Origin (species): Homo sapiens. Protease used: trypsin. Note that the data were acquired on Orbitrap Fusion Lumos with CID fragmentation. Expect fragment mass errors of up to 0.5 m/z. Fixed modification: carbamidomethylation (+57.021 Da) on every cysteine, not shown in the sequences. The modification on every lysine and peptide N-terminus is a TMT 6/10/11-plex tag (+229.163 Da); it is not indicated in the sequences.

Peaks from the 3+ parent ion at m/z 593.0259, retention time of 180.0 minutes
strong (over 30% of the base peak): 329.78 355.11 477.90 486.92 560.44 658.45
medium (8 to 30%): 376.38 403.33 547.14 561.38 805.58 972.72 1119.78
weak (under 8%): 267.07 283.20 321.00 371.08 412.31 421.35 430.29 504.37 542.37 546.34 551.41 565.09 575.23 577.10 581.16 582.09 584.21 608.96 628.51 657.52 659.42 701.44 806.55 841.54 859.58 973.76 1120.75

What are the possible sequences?
GLSGLTTLFPGQK
Confidence in the match: secure

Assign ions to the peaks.
y4(2+) (329.78) | y1 (376.38) | y5(2+) (403.33) | b7-H2O(2+) (421.35) | b7(2+) (430.29) | b8-H2O(2+) (477.90) | b8(2+) (486.92) | y2 (504.37) | b9-H2O(2+) (551.41) | b9(2+) (560.44) | b11-H2O(2+) (628.51) | b5 (657.52) | y4 (658.45) | y4 M+1 (659.42) | b12(2+) (701.44) | y5 (805.58) | y5 M+1 (806.55) | b7-H2O (841.54) | b7 (859.58) | b8 (972.72) | b8 M+1 (973.76) | b9 (1119.78)

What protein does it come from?
RNA exonuclease 1 homolog (REXO1, Q8N1G1), residues 648 to 660.

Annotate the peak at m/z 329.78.
At m/z 329.78 the ion is y4(2+), which denotes the last 4 residues (PGQK), charge 2+.